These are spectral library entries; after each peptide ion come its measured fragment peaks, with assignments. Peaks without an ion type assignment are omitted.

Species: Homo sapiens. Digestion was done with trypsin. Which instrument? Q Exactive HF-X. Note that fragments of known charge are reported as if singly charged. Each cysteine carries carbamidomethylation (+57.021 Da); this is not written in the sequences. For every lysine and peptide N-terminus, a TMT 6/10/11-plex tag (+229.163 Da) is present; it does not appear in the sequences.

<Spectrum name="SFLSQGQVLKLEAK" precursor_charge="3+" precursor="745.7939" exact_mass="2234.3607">
<moz>101.071 120.081 230.171 289.208 317.203 376.277 436.277 447.314 464.272 549.362 576.357 577.357 664.388 689.442 792.448 849.469 977.525 1046.701 1076.596 1159.785 1189.678 1258.853 1443.935 1546.942 1659.025 1772.111 1789.069 1860.105 1919.181 2235.376</moz>
<int>45 83 949 54 162 237 61 209 168 47 101 151 81 142 59 61 115 132 62 129 40 63 82 113 130 33 79 32 36 999</int>
<annotation>"Q immonium" "F immonium" "intact tag" "a1" "b1" "y1" "a2" "y2" "b2" "a3" "y3" "b3" "b4" "y4" "b5" "b6" "b7" "y5" "b8" "y6" "b9" "y7" "y9" "b10" "y11" "y12" "b12" "b13" "y13" "precursor"</annotation>
</Spectrum>
Certainty: near certain

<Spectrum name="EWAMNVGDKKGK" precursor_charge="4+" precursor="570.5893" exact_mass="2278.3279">
<moz>102.055 104.053 159.092 230.171 331.219 359.214 376.277 433.298 545.294 616.331 747.372 1132.533 1147.816 1319.862</moz>
<int>55 35 150 999 68 146 75 62 84 121 39 24 37 37</int>
<annotation>"E immonium" "M immonium" "W immonium" "intact tag" "a1" "b1" "y1" "y2" "b2" "b3" "b4" "b8" "y4" "y6"</annotation>
</Spectrum>
Certainty: near certain

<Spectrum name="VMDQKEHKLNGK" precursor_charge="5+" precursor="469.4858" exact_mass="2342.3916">
<moz>110.071 230.171 329.239 376.277 433.294 547.342 575.307 660.429 1017.684 1060.623 1189.668</moz>
<int>290 999 38 84 118 62 118 34 220 154 277</int>
<annotation>"H immonium" "intact tag" "b1" "y1" "y2" "y3" "b3" "y4" "y5" "b5" "b6"</annotation>
</Spectrum>
Certainty: near certain

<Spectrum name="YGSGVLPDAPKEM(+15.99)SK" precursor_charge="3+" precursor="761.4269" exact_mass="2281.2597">
<moz>136.076 230.171 365.239 376.277 393.235 450.256 463.309 537.288 546.347 594.310 665.384 675.391 693.379 806.464 1018.543 1089.580 1129.701 1193.697 1200.738 1264.738 1412.819 1826.045</moz>
<int>56 999 109 246 128 52 84 47 62 125 139 49 330 315 372 47 300 39 830 119 207 44</int>
<annotation>"Y immonium" "intact tag" "a1" "y1" "b1" "b2" "y2" "b3" "y3-64" "b4" "a5" "y4-64" "b5" "b6" "b8" "b9" "y6-64" "y6" "y7-64" "y7" "y9-64" "y14-64"</annotation>
</Spectrum>
Certainty: near certain